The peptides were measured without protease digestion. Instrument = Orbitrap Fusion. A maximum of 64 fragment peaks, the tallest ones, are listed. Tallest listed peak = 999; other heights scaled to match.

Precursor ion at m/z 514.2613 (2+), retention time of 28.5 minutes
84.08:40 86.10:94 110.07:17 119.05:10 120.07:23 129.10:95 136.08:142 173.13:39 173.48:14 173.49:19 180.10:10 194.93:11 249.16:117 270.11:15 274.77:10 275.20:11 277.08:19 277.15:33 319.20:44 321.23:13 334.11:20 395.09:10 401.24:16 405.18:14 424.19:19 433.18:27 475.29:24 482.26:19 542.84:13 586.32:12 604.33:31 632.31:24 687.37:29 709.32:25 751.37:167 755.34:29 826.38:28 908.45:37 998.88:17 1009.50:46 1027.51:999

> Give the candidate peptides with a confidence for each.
{"YIM(ox)EGVKAT": "99%"}

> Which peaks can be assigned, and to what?
- 120.07: y(1)+
- 319.20: y(3)+
- 475.29: y(5)+
- 604.33: y(6)+
- 751.37: y(7)+
- 277.15: b(2)+
- 424.19: b(3)+
- 709.32: b(6)+
- 908.45: b(8)+
- 401.24: y(4)-NH3+
- 586.32: y(6)-H2O+
- 687.37: y(7)-CH4SO+
- 249.16: a(2)+
- 482.26: precursor-CH4SO++
- 1027.51: precursor+
- 334.11: M(ox)EG internal
- 433.18: M(ox)EGV internal
- 84.08: imm. K-NH3
- 86.10: imm. L/I
- 136.08: imm. Y

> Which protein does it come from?
E3 ubiquitin-protein ligase RNF114 (RNF114, Q9Y508), residues 116 to 124.

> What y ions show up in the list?
y1, y3, y5, y6 and y7.